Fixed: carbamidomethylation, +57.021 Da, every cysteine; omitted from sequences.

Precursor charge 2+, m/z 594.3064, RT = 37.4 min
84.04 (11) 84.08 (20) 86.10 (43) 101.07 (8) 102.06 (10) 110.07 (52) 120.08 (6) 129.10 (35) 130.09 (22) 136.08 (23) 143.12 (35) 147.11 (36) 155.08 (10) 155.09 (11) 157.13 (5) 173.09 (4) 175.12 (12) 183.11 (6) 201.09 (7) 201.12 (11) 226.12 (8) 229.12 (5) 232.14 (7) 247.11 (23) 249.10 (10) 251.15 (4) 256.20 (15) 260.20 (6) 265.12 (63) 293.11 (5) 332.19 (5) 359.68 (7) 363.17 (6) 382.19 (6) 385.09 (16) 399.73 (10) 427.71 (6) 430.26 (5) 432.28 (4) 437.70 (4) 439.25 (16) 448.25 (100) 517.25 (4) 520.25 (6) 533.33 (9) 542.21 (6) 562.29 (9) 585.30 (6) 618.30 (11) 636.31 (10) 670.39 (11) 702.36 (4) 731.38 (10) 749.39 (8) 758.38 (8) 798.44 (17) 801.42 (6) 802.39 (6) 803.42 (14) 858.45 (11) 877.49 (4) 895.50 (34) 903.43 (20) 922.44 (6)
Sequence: EYPGAHTATIK - 0.99
Modified residues: none
Matched intensity: 61%
Bond coverage: 7 of 10
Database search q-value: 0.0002
From protein: Glutamate receptor 2 (Gria2, P23819)
Taxon: Mus musculus
Fragment matches: 448.25 = y9²⁺, 265.12 = a2, 110.07 = imm(H), 86.10 = imm(L/I), 147.11 = y1, 129.10 = y1-H2O, 895.50 = y9, 136.08 = imm(Y), 130.09 = y1-NH3, 84.08 = imm(K-NH3), 798.44 = y8, 439.25 = y9-H2O²⁺, 84.04 = imm(E-H2O), 670.39 = y6, 399.73 = y8²⁺, 102.06 = a1, 155.08 = internal PG, 533.33 = y5, 226.12 = internal PGA, 260.20 = y2, 363.17 = internal PGAH, 585.30 = p-H2O²⁺, 293.11 = b2, 173.09 = internal TA, 432.28 = y4, 877.49 = y9-H2O

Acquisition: Organism: Mus musculus. The sample: genotype: wild type. Protein digestion was performed with trypsin. How were the spectra acquired? On Q Exactive Plus, using HCD.